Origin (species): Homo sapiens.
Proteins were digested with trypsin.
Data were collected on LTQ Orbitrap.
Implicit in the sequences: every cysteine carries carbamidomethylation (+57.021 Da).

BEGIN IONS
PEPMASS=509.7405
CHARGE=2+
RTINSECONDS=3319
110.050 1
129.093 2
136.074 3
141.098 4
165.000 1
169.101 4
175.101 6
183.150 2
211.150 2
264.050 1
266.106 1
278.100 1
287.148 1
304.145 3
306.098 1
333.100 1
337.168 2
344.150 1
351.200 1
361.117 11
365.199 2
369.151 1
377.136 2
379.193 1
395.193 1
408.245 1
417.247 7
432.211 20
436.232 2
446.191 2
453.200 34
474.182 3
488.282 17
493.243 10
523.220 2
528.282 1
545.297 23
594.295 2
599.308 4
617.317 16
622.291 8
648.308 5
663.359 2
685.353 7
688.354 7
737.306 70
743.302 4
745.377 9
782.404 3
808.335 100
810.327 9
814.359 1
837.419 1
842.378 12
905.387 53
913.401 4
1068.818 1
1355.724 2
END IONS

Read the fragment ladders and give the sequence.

Precursor neutral mass is 1017.466 Da (m/z 509.7405, charge state 2+).

y series, read from the C-terminus, beginning at water plus a proton (19.018):
y ion 417.247: +398.229 = a stretch that the mass alone does not identify
y ion 737.306: +320.059 = tentatively C(+57.02) + C(+57.02)
y ion 808.335: +71.029 = A
y ion 905.387: +97.052 = P
MH+ minus the last y ion: 113.09 = L/I

Sequence with mass gaps: LPA[gap 320.059][gap 398.229]. Leu and Ile weigh the same, so both are written L.

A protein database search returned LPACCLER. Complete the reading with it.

Gap 320.059 -> C[Carbamidomethyl]C[Carbamidomethyl] (320.061)
Gap 398.229 -> LER (398.228)
Peptide mass: 1017.474 Da (calculated).

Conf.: 0.90
Assigned peaks:
| m/z | ion |
|---|---|
| 417.247 | y3+ |
| 737.306 | y5+ |
| 369.151 | y5++ |
| 808.335 | y6+ |
| 905.387 | y7+ |
| 453.200 | y7++ |
| 183.150 | a2+ |